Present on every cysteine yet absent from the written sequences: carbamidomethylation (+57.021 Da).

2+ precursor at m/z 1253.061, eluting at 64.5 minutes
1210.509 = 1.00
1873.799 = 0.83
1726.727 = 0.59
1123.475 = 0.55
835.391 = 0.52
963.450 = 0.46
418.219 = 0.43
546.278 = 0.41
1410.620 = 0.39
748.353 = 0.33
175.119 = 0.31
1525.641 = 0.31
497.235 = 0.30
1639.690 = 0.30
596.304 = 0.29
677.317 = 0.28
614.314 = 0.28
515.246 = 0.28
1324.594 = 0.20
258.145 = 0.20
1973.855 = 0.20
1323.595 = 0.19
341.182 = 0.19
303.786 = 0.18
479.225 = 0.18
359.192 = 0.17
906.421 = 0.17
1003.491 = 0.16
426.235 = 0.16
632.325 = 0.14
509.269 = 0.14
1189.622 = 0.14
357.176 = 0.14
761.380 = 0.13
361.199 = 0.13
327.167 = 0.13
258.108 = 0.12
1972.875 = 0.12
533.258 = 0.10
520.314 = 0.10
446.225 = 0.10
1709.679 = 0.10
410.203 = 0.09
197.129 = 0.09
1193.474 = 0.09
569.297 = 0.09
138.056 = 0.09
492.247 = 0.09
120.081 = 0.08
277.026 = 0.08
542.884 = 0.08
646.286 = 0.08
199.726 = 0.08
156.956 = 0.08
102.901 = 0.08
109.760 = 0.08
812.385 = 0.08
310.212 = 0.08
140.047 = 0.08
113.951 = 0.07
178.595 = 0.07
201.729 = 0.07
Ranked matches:
  TGVTSSVFSNDSLSCGASAMQGWR, 0.99
Chemical formula: C103H161N31O38S2; Intensity explained: 72%; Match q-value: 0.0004; Neutral mass: 2504.107 Da
Peak assignments:
* 175.119 = y1
* 361.199 = y2
* 418.219 = y3
* 546.278 = y4
* 677.317 = y5
* 748.353 = y6
* 835.391 = y7
* 906.421 = y8
* 963.450 = y9
* 1123.475 = y10
* 1210.509 = y11
* 1323.595 = y12
* 1410.620 = y13
* 1525.641 = y14
* 1639.690 = y15
* 1726.727 = y16
* 1873.799 = y17
* 1972.875 = y18
* 258.145 = b3
* 359.192 = b4
* 446.225 = b5
* 533.258 = b6
* 632.325 = b7
* 1193.474 = y11-NH3
* 1709.679 = y16-NH3
* 341.182 = b4-H2O
* 515.246 = b6-H2O
* 614.314 = b7-H2O
* 761.380 = b8-H2O
* 120.081 = F immonium
* 1324.594 = y12 isotope

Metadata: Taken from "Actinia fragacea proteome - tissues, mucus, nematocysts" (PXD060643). Sample origin: Actinia fragacea. Sample conditions: extract: SDT buffer protein extract, trypsin digest. Digestion of the proteins employed trypsin. For these measurements the instrument was Q Exactive HF and fragmentation was done by HCD.